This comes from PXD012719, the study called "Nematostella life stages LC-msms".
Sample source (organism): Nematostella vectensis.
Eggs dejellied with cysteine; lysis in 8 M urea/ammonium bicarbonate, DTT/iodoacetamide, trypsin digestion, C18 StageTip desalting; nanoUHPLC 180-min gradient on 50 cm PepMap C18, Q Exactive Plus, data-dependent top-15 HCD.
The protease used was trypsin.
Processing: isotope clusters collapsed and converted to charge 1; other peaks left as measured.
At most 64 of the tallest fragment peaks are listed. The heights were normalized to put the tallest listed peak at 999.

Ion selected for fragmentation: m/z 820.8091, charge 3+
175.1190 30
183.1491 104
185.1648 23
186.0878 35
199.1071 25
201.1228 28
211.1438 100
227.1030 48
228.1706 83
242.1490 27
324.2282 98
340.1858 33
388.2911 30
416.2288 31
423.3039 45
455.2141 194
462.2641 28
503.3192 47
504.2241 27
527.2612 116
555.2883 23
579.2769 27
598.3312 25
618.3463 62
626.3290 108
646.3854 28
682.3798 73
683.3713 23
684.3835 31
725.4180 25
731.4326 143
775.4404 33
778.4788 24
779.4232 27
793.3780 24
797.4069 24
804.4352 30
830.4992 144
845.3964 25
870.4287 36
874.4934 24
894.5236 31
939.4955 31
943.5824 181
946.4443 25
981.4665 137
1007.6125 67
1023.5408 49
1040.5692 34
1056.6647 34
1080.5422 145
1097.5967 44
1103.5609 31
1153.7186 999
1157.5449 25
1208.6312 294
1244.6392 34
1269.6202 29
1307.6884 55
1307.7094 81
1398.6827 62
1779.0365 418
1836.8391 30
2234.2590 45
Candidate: VKPELDPPFGQVPLLVIDDKIK (confidence 0.99)
Calculated monoisotopic mass: 2459.4039 Da
Explained intensity: 69%
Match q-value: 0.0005
Order taken from the database: V1-K2, P3-D6, P8-F9, G10-Q11, K20-K22
Annotated peaks:
186.0878	int GQ
199.1071	int PE-CO
211.1438	b2-NH3
227.1030	int PE
228.1706	b2
324.2282	int PLL
340.1858	int PEL
388.2911	y3
455.2141	int PELD
503.3192	y4
527.2612	int PPFGQ
618.3463	y5
626.3290	int PPFGQV
682.3798	b6
731.4326	y6
779.4232	b7
830.4992	y7
943.5824	y8
1023.5408	b9
1056.6647	y9
1153.7186	y10
1208.6312	b11
1307.7094	b12
1779.0365	y16